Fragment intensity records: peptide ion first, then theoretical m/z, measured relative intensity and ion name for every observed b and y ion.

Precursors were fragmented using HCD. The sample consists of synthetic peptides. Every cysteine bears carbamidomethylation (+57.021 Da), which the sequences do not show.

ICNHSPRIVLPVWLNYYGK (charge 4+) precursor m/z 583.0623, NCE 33
147.113	10	y1
204.134	10	y2
274.122	3	b2
367.198	18	y3
433.208	5	b7++
472.237	3	y7++
489.751	8	b8++
530.261	15	y4
539.285	44	b9++
595.827	100	b10++
644.304	32	y5
693.887	45	b12++
757.388	26	y6
786.927	7	b13++
943.467	18	y7
1077.562	4	b9
1190.646	6	b10
1386.767	4	b12

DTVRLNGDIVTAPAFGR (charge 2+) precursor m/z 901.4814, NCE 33
175.119	50	y1
217.082	12	b2
547.299	33	y5
618.336	15	y6
719.383	14	y7
756.400	11	b7
818.452	25	y8
843.968	100	y16++
871.427	73	b8
931.536	75	y9
984.511	11	b9
1103.584	25	y11
1217.627	25	y12
1255.664	19	b12
1330.711	25	y13
1627.844	10	b16

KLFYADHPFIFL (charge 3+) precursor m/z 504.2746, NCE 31
132.102	71	y1
242.186	11	b2
279.170	25	y2
389.255	4	b3
438.224	27	b7++
486.751	18	b8++
560.285	100	b9++
616.827	28	b10++
738.382	11	b6
875.441	64	b7
1119.562	5	b9
1232.646	4	b10

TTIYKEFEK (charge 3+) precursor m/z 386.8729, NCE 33
147.113	70	y1
203.103	21	b2
276.155	25	y2
340.684	6	y5++
422.216	34	y6++
423.224	56	y3
478.758	6	y7++
552.266	70	y4
680.361	76	y5
843.425	100	y6

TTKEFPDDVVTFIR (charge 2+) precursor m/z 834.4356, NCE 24
175.119	5	y1
331.198	9	b3
460.240	32	b4
607.309	44	b5
733.388	41	y12++
734.456	5	y6
783.912	9	y13++
849.483	6	y7
934.415	3	b8
1061.563	100	y9
1208.631	38	y10
1337.674	21	y11

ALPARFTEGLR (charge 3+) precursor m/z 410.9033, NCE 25
175.119	1	y1
185.128	6	b2
288.203	1	y2
345.224	3	y3
439.746	1	y7++
474.267	1	y4
475.264	9	y8++
523.791	100	y9++
575.315	1	y5
580.333	1	y10++
722.383	1	y6

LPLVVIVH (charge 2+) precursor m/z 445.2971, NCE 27
156.077	17	y1
211.144	22	b2
255.145	8	y2
283.687	1	y5++
324.228	4	b3
340.229	1	y6++
368.229	5	y3
388.755	100	y7++
423.297	2	b4
467.298	11	y4
522.365	4	b5
566.366	15	y5
635.449	1	b6
679.450	11	y6
734.517	1	b7
776.503	5	y7

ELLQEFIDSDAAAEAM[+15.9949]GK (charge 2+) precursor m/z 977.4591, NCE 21
147.113	3	y1
204.134	21	y2
243.134	21	b2
351.170	20	y3
356.218	11	b3
422.207	42	y4
484.277	21	b4
551.249	33	y5
613.319	37	b5
622.286	38	y6
693.324	27	y7
760.388	36	b6
764.361	17	y8
799.854	29	y15++
856.396	32	y16++
873.472	35	b7
879.388	20	y9
912.938	3	y17++
966.420	35	y10
988.499	11	b8
1075.531	7	b9
1081.447	100	y11
1190.558	7	b10
1194.531	53	y12
1261.595	5	b11
1332.632	10	b12
1341.599	47	y13
1403.669	6	b13
1470.642	33	y14
1532.712	10	b14
1598.700	7	y15
1603.749	3	b15
1750.784	3	b16